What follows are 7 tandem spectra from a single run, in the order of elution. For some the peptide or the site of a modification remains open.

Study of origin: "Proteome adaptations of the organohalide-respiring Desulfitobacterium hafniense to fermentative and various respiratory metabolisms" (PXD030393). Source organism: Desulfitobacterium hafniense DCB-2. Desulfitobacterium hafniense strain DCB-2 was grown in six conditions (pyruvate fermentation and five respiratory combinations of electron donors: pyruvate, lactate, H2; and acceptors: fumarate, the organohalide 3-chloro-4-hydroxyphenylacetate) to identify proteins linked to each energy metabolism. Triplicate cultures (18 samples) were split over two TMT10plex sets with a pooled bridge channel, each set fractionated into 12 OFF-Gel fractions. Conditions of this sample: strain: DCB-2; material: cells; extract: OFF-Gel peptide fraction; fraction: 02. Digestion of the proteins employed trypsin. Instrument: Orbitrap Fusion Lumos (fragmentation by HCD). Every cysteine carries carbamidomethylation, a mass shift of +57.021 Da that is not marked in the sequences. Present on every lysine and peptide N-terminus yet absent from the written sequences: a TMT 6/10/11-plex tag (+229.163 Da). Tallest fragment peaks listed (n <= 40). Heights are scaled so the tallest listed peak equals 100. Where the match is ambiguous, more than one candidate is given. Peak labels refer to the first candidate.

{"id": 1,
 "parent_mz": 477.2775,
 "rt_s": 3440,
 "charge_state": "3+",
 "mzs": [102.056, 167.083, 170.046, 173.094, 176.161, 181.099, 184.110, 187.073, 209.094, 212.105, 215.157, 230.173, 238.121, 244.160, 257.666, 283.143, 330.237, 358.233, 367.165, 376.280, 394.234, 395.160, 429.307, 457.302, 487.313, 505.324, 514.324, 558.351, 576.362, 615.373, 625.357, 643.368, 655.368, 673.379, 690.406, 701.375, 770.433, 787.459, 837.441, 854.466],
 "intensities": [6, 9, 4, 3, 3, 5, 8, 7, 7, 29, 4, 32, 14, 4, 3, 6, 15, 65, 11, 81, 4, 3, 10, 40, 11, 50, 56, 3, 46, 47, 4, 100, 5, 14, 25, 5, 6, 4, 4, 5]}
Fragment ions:
376.280 → y1 +K
505.324 → y2 +E
576.362 → y3 +A
690.406 → y4 +N
787.459 → y5 +P
394.234 → y5^2
358.233 → b1 +Q
457.302 → b2 +V
514.324 → b3 +G
643.368 → b4 +E
854.466 → b6 +PN
487.313 → y2-H2O
244.160 → y2-H2O^2
558.351 → y3-H2O
673.379 → y4-NH3
770.433 → y5-NH3
625.357 → b4-H2O
837.441 → b6-NH3
330.237 → a1
429.307 → a2
615.373 → a4
184.110 → PN-CO internal
187.073 → GE internal
212.105 → PN internal
283.143 → PNA internal
102.056 → E immonium
230.173 → tag ion
Best hit: QVGEPNAEK (firm)
Modified residues: only the fixed ones
Calculated monoisotopic mass: 1428.7978 Da
Error: +9.0 ppm
Matched intensity: 90%
Protein: Hydro-lyase, Fe-S type, tartrate/fumarate subfamily, alpha subunit (Dhaf_4397, B8FVK0)
Taxon: Desulfitobacterium hafniense
Observed mass: 1428.811 Da

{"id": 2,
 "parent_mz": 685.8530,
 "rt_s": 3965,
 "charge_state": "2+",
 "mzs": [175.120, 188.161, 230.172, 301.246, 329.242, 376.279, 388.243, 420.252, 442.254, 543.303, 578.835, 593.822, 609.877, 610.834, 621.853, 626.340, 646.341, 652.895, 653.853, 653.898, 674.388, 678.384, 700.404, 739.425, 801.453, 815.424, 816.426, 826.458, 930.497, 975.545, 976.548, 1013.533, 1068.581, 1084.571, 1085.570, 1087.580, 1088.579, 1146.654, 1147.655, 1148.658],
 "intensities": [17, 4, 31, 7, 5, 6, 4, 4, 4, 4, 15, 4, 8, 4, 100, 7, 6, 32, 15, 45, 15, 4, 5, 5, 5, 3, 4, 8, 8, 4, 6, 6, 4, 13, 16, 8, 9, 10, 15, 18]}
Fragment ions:
175.120 → y1 +R
230.172 → tag ion
Best hit: M[Oxidation]ETM[Oxidation]ISLER (tentative)
Observed mass: 1369.691 Da

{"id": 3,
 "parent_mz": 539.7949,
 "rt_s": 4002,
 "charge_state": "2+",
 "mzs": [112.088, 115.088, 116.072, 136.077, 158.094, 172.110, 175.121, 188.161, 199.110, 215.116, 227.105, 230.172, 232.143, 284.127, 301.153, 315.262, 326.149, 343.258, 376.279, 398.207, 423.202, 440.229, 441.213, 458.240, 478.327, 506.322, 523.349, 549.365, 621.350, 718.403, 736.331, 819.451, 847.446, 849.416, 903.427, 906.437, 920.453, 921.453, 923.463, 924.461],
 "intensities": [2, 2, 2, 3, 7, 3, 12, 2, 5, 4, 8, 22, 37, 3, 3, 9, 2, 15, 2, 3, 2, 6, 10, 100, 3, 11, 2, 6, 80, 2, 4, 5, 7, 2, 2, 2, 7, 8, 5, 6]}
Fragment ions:
175.121 → y1 +R
232.143 → y2 +G
458.240 → y4 +PE
736.331 → y6 +YD
343.258 → b1 +L
506.322 → b2 +Y
621.350 → b3 +D
718.403 → b4 +P
847.446 → b5 +E
158.094 → y1-NH3
215.116 → y2-NH3
440.229 → y4-H2O
441.213 → y4-NH3
315.262 → a1
478.327 → a2
819.451 → a5
199.110 → PE-CO internal
227.105 → PE internal
284.127 → PEG internal
112.088 → R-NH3 immonium
136.077 → Y immonium
230.172 → tag ion
Best hit: LYDPEGR (firm)
Modified residues: only the fixed ones
Calculated monoisotopic mass: 1077.5658 Da
Error: +8.8 ppm
Matched intensity: 85%
Protein: CoA-substrate-specific enzyme activase (Dhaf_2933, B8FYN3)
Taxon: Desulfitobacterium hafniense
Observed mass: 1077.575 Da

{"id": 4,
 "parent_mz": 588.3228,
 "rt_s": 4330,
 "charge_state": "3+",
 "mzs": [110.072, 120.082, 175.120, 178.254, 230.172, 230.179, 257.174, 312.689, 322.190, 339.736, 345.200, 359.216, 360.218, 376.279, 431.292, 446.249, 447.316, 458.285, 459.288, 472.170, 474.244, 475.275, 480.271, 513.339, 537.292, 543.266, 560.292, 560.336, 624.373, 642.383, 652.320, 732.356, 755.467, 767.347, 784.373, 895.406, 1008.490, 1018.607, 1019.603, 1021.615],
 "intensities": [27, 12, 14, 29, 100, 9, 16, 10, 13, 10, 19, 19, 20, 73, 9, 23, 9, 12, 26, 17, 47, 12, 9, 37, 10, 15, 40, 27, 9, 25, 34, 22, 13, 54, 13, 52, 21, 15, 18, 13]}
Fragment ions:
376.279 → y1 +K
513.339 → y2 +H
257.174 → y2^2
642.383 → y3 +E
755.467 → y4 +L
480.271 → b2 +SY
537.292 → b3 +G
652.320 → b4 +D
767.347 → b5 +D
895.406 → b6 +Q
1008.490 → b7 +L
624.373 → y3-H2O
312.689 → y3-H2O^2
110.072 → H immonium
230.172 → tag ion
Best hit: SYGDDQLLEHK (firm)
Modified residues: only the fixed ones
Calculated monoisotopic mass: 1761.9303 Da
Error: +9.2 ppm
Matched intensity: 51%
Protein: Histidinol dehydrogenase (hisD, B8FP19)
Taxon: Desulfitobacterium hafniense
Observed mass: 1761.947 Da

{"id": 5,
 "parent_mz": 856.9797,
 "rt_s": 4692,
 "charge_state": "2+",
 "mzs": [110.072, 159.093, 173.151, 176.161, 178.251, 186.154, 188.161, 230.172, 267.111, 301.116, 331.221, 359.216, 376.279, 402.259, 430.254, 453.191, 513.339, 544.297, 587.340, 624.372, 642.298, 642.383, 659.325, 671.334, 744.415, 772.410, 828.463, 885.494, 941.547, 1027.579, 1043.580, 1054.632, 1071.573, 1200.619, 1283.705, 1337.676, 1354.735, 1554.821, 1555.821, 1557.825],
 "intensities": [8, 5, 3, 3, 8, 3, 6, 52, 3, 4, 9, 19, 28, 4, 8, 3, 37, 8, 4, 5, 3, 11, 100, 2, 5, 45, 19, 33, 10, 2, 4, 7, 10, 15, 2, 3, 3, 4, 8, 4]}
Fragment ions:
376.279 → y1 +K
513.339 → y2 +H
642.383 → y3 +E
828.463 → y4 +W
941.547 → y5 +I
1054.632 → y6 +I
1283.705 → y8 +ND
1354.735 → y9 +A
359.216 → b1 +E
430.254 → b2 +A
544.297 → b3 +N
659.325 → b4 +D
772.410 → b5 +I
885.494 → b6 +I
1071.573 → b7 +W
1200.619 → b8 +E
1337.676 → b9 +H
624.372 → y3-H2O
642.298 → b4-NH3
331.221 → a1
402.259 → a2
744.415 → a5
1043.580 → a7
267.111 → EH internal
301.116 → AND internal
453.191 → WEH internal
110.072 → H immonium
159.093 → W immonium
230.172 → tag ion
Best hit: EANDIIWEHK (firm)
Modified residues: only the fixed ones
Calculated monoisotopic mass: 1711.9299 Da
Error: +8.7 ppm
Matched intensity: 91%
Protein: IMP dehydrogenase (Dhaf_3214, B8G1I1)
Taxon: Desulfitobacterium hafniense
Observed mass: 1711.945 Da

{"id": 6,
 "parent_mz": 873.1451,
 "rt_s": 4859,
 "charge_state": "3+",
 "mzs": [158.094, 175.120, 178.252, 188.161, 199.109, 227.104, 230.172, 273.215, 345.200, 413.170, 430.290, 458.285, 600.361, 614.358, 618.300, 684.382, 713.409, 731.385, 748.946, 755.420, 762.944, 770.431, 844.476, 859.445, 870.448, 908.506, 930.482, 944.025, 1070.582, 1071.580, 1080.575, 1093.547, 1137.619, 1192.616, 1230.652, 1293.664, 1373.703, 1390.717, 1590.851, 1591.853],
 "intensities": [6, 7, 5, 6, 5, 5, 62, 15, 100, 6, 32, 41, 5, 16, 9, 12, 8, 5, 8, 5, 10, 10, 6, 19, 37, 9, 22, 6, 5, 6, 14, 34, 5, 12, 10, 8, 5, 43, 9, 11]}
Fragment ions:
175.120 → y1 +R
618.300 → y6
731.385 → y7 +I
859.445 → y9 +GA
930.482 → y10 +A
1093.547 → y11 +Y
1192.616 → y12 +V
1293.664 → y13 +T
1390.717 → y14 +P
1080.575 → y19^2
345.200 → b1 +D
458.285 → b2 +I
684.382 → b4 +PE
755.420 → b5 +A
870.448 → b6 +D
614.358 → b7^2 +K
713.409 → b9^2 +PT
762.944 → b10^2 +V
844.476 → b11^2 +Y
908.506 → b13^2 +AG
944.025 → b14^2 +A
158.094 → y1-NH3
1373.703 → y14-NH3
430.290 → a2
199.109 → PT internal
227.104 → PE internal
413.170 → PEAD internal
770.431 → PEADK internal
230.172 → tag ion
Best hit: DIPEADKPTVYAGAISNQGGR (firm)
Modified residues: only the fixed ones
Calculated monoisotopic mass: 2616.3913 Da
Error: +8.5 ppm
Matched intensity: 87%
Protein: Periplasmic binding protein (Dhaf_0343, B8G1N7)
Taxon: Desulfitobacterium hafniense
Observed mass: 2616.413 Da

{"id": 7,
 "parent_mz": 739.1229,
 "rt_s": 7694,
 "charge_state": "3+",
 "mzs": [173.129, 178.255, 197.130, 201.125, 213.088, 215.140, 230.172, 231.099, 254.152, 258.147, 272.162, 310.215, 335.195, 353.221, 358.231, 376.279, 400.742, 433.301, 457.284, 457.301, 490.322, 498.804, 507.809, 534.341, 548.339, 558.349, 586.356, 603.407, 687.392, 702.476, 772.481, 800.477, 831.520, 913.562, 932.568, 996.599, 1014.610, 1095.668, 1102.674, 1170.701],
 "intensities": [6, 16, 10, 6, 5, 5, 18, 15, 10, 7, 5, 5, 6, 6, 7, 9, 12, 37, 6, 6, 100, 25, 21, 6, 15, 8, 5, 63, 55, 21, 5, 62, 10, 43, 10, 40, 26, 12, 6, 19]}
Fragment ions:
376.279 → y1 +K
433.301 → y2 +G
490.322 → y3 +G
603.407 → y4 +I
702.476 → y5 +V
831.520 → y6 +E
932.568 → y7 +T
1102.674 → y9 +GL
358.231 → b1 +Q
457.301 → b2 +V
558.349 → b3 +T
687.392 → b4 +E
800.477 → b5 +L
913.562 → b6 +L
1014.610 → b7 +T
1170.701 → b9 +VG
996.599 → b7-H2O
1095.668 → b8-H2O
772.481 → a5
173.129 → VT-CO internal
197.130 → LT-H2O internal
201.125 → VT internal
213.088 → TE-H2O internal
215.140 → LT internal
231.099 → TE internal
254.152 → GLT-H2O internal
258.147 → TVG internal
272.162 → GLT internal
230.172 → tag ion
Best hit: QVTELLTVGLTEVIGGK (firm)
Modified residues: only the fixed ones
Calculated monoisotopic mass: 2214.3241 Da
Error: +10.3 ppm
Matched intensity: 84%
Protein: Carbon monoxide dehydrogenase (Dhaf_0882, B8FX59)
Taxon: Desulfitobacterium hafniense
Observed mass: 2214.347 Da